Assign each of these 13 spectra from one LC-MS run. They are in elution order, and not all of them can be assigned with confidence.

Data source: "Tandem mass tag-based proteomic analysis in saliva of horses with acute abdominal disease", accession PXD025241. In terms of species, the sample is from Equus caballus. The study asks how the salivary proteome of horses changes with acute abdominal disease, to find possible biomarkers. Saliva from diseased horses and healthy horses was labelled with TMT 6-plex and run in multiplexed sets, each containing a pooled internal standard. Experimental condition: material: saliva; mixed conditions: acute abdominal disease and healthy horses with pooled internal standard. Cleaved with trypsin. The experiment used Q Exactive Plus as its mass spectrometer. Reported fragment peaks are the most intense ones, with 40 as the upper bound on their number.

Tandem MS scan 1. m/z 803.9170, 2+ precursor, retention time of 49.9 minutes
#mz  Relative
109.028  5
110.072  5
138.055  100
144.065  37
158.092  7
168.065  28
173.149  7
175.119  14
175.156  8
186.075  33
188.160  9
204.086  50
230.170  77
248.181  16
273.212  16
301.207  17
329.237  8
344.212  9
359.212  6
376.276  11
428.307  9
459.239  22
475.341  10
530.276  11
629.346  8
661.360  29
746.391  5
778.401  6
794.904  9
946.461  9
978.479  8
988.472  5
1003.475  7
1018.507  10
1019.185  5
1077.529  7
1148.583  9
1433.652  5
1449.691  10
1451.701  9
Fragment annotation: y1-NH3 (158.092); y1 (175.119); whole tag (230.170); b1 (344.212); b2 (459.239); b3 (530.276); b4 (629.346); y6 (661.360); parent-H2O++ (794.904); b7 (946.461); y9 (978.479); b8 (1003.475); y11 (1148.583)
Proposed peptides:
  (+229.16)-NDAVTTDGVQTTR (0.99)
Calculated mass: 1605.8161 Da | Bonds covered: 7 of 12 | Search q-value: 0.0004

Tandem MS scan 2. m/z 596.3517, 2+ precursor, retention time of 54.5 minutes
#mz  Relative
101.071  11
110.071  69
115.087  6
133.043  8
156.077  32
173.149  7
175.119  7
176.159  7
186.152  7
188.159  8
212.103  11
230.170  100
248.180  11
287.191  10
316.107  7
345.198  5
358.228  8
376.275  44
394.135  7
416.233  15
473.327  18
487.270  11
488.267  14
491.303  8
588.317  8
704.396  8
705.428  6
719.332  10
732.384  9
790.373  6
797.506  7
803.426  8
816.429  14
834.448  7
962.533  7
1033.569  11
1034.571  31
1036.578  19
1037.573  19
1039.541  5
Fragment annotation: whole tag (230.170); b1 (287.191); b2 (358.228); y1 (376.275); b3 (487.270); y2 (491.303); b4 (588.317); y4 (705.428); b6 (816.429)
Proposed peptides:
  (+229.16)-GAETIDK(+229.16) (0.99)
Calculated mass: 1190.6912 Da | Bonds covered: 6 of 6 | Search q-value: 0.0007

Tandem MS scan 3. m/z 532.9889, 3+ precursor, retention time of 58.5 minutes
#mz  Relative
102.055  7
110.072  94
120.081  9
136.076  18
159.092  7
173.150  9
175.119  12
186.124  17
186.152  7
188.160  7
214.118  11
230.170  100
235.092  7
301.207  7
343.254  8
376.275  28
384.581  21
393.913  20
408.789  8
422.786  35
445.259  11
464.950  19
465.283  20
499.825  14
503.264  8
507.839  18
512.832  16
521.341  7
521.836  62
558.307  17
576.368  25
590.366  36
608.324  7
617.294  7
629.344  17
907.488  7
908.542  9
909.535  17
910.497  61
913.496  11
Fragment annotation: immonium H (110.072); whole tag (230.170); b1 (343.254); b4++ (422.786); b6-H2O++ (512.832); b6++ (521.836); b7++ (590.366)
Proposed peptides:
  (+229.16)-LSGK(+229.16)PTHVNVS (0.25)

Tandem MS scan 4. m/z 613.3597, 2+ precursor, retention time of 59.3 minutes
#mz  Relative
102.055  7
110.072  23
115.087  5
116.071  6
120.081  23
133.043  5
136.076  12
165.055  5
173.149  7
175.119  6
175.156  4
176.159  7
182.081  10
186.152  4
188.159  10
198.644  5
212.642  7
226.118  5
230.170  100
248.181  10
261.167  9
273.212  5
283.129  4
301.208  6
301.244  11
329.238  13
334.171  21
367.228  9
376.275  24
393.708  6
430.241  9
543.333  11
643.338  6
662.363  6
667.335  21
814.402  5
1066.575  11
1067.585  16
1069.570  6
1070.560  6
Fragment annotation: whole tag (230.170); a1 (301.244); b1 (329.238); y1 (376.275); b4 (662.363)
Proposed peptides:
  (+229.16)-VTMTADK(+229.16) picked at isotope +2 (0.55)

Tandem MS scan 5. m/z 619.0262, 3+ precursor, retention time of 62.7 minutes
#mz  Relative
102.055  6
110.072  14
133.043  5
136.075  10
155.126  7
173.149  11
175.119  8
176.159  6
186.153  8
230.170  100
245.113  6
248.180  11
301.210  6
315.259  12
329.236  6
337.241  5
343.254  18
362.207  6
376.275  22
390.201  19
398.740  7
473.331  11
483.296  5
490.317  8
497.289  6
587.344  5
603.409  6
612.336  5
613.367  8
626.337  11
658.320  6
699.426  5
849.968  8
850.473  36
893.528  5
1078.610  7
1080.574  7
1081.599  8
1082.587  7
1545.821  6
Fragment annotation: immonium E (102.055); immonium Y (136.075); whole tag (230.170); y1 (376.275); y2 (490.317); b4++ (497.289); y3 (603.409); b6++ (626.337)
Proposed peptides:
  (+229.16)-NK(+229.16)YEEEINK(+229.16) picked at isotope +1 (0.75)

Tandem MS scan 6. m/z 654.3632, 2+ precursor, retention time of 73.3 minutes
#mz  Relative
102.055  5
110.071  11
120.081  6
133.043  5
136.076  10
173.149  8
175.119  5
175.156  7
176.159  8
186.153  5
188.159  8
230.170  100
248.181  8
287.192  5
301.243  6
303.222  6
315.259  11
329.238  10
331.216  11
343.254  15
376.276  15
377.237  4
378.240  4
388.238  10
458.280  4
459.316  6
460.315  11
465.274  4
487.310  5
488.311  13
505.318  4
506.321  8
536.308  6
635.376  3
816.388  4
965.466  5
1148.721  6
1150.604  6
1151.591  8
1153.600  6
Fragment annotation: nothing assigned
Proposed peptides: not identified

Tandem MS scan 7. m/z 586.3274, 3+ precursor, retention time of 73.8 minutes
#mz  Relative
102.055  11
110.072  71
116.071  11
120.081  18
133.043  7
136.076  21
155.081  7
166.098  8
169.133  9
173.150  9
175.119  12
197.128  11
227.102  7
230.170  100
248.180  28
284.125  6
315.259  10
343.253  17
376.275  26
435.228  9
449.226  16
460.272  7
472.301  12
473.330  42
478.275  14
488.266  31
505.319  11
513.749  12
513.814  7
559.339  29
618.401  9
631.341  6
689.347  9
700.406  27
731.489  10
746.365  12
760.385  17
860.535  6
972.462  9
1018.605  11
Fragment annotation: immonium E (102.055); immonium H (110.072); immonium C(cam) (133.043); whole tag (230.170); a1 (315.259); b1 (343.253); b6++ (449.226); y2 (505.319); b7++ (513.749); y3 (618.401); b4 (631.341); y4 (731.489); b5 (760.385); y5 (860.535)
Proposed peptides:
  (+229.16)-IAGC(+57.02)EHELLK(+229.16)E (0.99)
Calculated mass: 1755.9595 Da | Bonds covered: 7 of 10 | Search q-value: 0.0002

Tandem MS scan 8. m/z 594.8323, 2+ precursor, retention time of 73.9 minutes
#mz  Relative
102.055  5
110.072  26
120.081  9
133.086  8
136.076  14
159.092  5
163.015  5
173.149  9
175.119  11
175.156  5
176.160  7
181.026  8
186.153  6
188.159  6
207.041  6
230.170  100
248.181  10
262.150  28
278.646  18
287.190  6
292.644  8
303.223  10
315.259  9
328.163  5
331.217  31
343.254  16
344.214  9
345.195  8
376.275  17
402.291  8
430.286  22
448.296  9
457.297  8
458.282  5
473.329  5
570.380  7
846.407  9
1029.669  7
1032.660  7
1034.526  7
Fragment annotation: immonium F (120.081); y1 (175.119); whole tag (230.170); y2 (262.150); y5-H2O++ (292.644); a1 (315.259); b1 (343.254); y7 (846.407)
Proposed peptides:
  (+229.16)-LPFQPDSR (0.45)

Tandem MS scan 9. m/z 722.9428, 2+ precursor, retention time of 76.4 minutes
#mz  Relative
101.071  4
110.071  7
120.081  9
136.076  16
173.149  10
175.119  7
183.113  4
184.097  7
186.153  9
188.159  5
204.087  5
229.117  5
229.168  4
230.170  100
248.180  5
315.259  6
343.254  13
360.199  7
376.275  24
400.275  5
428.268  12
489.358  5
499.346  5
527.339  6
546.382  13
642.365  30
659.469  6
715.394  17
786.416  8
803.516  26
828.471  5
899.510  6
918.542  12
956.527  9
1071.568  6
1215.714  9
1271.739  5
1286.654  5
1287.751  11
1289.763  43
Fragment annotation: whole tag (230.170); y1 (376.275); a2 (400.275); b2 (428.268); y2 (489.358); a3 (499.346); b3 (527.339); y3 (546.382); b4 (642.365); y4 (659.469); b6 (786.416); y6 (803.516); b7 (899.510); y7 (918.542); b8 (956.527)
Proposed peptides:
  (+229.16)-PTVDGSLGLK(+229.16) (0.99)
Calculated mass: 1443.8703 Da | Bonds covered: 7 of 9 | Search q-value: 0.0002

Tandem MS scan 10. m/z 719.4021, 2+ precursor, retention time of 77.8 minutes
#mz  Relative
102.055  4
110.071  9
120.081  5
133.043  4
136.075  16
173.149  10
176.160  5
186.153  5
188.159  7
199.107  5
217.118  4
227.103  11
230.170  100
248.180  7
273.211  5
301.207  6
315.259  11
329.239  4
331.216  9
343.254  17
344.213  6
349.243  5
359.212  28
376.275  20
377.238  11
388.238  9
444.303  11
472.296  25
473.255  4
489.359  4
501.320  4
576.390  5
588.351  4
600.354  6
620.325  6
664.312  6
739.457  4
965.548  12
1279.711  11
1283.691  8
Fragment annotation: immonium E (102.055); immonium F (120.081); whole tag (230.170); a1 (315.259); b1 (343.254); y1 (376.275); b4 (600.354)
Proposed peptides:
  (+229.16)-LAADFAEDK(+229.16) (0.50)

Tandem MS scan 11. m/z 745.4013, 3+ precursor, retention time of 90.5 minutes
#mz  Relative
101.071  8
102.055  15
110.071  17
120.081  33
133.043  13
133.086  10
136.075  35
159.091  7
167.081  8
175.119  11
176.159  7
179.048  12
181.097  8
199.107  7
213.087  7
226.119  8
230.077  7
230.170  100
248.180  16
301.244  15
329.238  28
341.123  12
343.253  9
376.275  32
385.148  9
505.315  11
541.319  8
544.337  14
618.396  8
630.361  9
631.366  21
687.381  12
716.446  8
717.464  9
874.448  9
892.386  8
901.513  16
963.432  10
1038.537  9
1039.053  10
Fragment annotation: immonium E (102.055); immonium F (120.081); immonium C(cam) (133.043); whole tag (230.170); a1 (301.244); b1 (329.238); y1 (376.275); y2 (505.315); b3 (541.319); y3 (618.396); y4 (717.464)
Proposed peptides:
  (+229.16)-VPDFNENC(+57.02)PTIVLEK(+229.16) picked at isotope +1 (0.30)
  (+229.16)-VPDFNEN(+0.98)C(+57.02)PTIVLEK(+229.16) (0.20)
  (+229.16)-VPDFN(+0.98)ENC(+57.02)PTIVLEK(+229.16) (0.15)

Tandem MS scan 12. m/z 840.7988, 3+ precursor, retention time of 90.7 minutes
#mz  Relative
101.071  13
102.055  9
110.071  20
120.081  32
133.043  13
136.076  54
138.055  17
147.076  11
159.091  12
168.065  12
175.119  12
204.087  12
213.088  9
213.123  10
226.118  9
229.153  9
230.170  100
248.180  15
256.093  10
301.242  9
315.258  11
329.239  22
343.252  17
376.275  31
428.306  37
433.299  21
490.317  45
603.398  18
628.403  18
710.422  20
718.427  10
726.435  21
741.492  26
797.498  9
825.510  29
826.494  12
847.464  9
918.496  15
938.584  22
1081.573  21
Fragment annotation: immonium Q (101.071); immonium E (102.055); immonium Y (136.076); whole tag (230.170); a1 (301.242); b1 (329.239); y1 (376.275); b2 (428.306); y2 (433.299); y3 (490.317); y4 (603.398); y5 (718.427); b6 (726.435); b7 (825.510); y6 (847.464); y7 (918.496); b8 (938.584); y8 (1081.573)
Proposed peptides:
  (+229.16)-VVPGSGVLN(+0.98)GTQVYAEDLGGK(+229.16) picked at isotope +1 (0.85)
Calculated mass: 2518.3685 Da | Bonds covered: 13 of 20 | Protein match: Polymeric immunoglobulin receptor (PIGR, A0A9L0T780) | Organism: Equus caballus

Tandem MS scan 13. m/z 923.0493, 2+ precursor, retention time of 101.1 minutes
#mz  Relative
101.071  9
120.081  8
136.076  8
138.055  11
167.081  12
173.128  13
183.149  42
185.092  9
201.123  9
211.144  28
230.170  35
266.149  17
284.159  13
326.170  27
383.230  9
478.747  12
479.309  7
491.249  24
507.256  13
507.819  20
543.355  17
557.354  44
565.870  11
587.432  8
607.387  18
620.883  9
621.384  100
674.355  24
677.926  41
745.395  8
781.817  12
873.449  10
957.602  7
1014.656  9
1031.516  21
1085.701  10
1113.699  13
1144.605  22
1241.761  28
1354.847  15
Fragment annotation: immonium Q (101.071); immonium F (120.081); whole tag (230.170); int(PLD) (326.170); y4 (491.249); b6++ (557.354); b1 (587.432); b7++ (621.384); b8++ (677.926); a6 (1085.701); b6 (1113.699); b7 (1241.761); b8 (1354.847)
Proposed peptides:
  (+229.16)-K(+229.16)LEQGVQLPLDF (0.80)